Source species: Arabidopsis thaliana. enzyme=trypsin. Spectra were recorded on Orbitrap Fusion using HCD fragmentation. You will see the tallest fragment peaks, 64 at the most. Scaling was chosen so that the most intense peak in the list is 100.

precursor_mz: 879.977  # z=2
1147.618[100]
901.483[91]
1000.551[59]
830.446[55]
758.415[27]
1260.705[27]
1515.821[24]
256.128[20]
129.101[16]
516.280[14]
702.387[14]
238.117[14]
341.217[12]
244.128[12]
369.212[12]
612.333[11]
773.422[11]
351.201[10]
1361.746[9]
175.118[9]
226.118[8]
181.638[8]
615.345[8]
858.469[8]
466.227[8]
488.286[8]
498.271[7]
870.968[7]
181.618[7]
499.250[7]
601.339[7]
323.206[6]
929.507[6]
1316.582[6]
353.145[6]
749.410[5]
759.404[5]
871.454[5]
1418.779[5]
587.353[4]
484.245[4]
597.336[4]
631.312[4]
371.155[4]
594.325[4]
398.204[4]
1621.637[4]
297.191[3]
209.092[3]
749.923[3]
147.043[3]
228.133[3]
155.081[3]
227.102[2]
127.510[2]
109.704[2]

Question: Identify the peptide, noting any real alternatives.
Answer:
1. KDPGTIFVAGATGQAGIR (confident)

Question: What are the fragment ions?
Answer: y1 175.118; y6 601.339; y7 702.387; y8 773.422; y9 830.446; y10 901.483; y11 1000.551; y12 1147.618; y13 1260.705; y14 1361.746; y15 1418.779; y16 1515.821; y16++ 758.415; b2 244.128; b4 398.204; b5 499.250; b6 612.333; b7 759.404; b8 858.469; b9 929.507; y16-H2O++ 749.410; b2-H2O 226.118; b2-NH3 227.102; b6-H2O 594.325; precursor-H2O++ 870.968; precursor-NH3++ 871.454; int(PG) 155.081; int(VAG) 228.133; int(PGT-H2O) 238.117; int(PGT) 256.128; int(PGTI) 369.212; int(DPGT) 371.155; int(PGTIF) 516.280; int(PGTIFV) 615.345

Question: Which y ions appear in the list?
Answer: y1, y6, y7, y8, y9, y10, y11, y12, y13, y14, y15 and y16.